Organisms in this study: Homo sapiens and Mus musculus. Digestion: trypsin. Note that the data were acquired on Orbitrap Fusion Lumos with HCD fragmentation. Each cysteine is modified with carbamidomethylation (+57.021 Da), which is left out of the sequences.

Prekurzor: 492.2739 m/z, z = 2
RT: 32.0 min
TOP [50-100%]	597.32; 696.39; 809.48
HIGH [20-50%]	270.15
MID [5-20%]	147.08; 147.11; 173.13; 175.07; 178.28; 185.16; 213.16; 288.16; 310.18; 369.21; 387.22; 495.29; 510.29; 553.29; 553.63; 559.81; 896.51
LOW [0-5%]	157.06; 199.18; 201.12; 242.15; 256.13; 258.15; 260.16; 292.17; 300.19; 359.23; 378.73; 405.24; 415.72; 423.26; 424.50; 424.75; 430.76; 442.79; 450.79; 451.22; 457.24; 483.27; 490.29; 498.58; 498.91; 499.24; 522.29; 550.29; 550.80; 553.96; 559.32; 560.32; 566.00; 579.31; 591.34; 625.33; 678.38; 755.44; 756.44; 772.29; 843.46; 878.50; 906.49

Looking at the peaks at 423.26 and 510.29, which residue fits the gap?
Difference 87.03, in line with serine (S) (residue mass 87.03).

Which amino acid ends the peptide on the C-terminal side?
Lysine, i.e. K.

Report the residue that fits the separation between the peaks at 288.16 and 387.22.
The difference is 99.06, which corresponds to valine (V), residue mass 99.07.

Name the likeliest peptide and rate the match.
SSLVSSLYK
Conf.: very strong, 99%

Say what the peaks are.
147.11 y1; 310.18 y2; 423.26 y3; 510.29 y4; 597.32 y5; 696.39 y6; 809.48 y7; 405.24 y7^2+; 896.51 y8; 175.07 b2; 288.16 b3; 387.22 b4; 292.17 y2-H2O; 579.31 y5-H2O; 678.38 y6-H2O; 878.50 y8-H2O; 157.06 b2-H2O; 270.15 b3-H2O; 369.21 b4-H2O; 147.08 a2; 260.16 a3; 359.23 a4; 483.27 parent-H2O^2+; 173.13 int(SL-CO); 185.16 int(LV-CO); 201.12 int(SL); 213.16 int(LV); 300.19 int(SLV); 451.22 int(SSLY)

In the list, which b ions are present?
b2, b3 and b4.

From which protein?
Hyccin (HYCC1, Q9BYI3, Homo sapiens), residues 35 to 43 (not unique: other genes encoding it, 1).